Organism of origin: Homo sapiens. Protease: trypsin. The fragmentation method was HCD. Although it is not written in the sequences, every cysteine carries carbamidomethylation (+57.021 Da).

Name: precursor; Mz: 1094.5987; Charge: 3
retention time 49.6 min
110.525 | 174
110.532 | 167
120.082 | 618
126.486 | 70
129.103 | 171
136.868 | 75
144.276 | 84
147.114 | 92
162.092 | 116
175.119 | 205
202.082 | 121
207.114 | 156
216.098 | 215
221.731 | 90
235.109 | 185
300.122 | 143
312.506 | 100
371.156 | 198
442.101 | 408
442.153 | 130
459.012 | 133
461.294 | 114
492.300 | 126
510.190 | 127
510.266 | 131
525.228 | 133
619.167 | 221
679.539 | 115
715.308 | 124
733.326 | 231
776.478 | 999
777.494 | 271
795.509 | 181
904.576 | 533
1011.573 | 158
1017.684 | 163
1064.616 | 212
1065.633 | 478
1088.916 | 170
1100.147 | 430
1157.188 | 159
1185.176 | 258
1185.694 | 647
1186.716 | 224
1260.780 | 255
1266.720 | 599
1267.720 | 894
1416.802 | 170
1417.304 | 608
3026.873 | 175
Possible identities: {"FSSQSNVYGLAGGAGGRGELLAATLKGKVLGFR": 0.90}
Formula: C146H237N43O43
Theoretical neutral mass: 3280.7680 Da
Bond coverage: 11 of 32
Source protein: KICSTOR complex protein kaptin (KPTN, Q9Y664)
Taxon: Homo sapiens
Stretches of unproven order: F1-S2, S3-Q4, S5-V7, G9-L10, G12-L21, A22-L25, G27-V29, L30-F32
Explained peaks:
776.478 → y7
120.082 → imm F
1266.720 → y26^2
904.576 → y8
1100.147 → y23^2
1185.176 → y25^2
1260.780 → y12
733.326 → b7-17
216.098 → internal SQ
1064.616 → y22^2
175.119 → y1
235.109 → b2
1416.802 → y29^2
1088.916 → precursor-17^3
207.114 → a2
492.300 → y4
202.082 → internal SN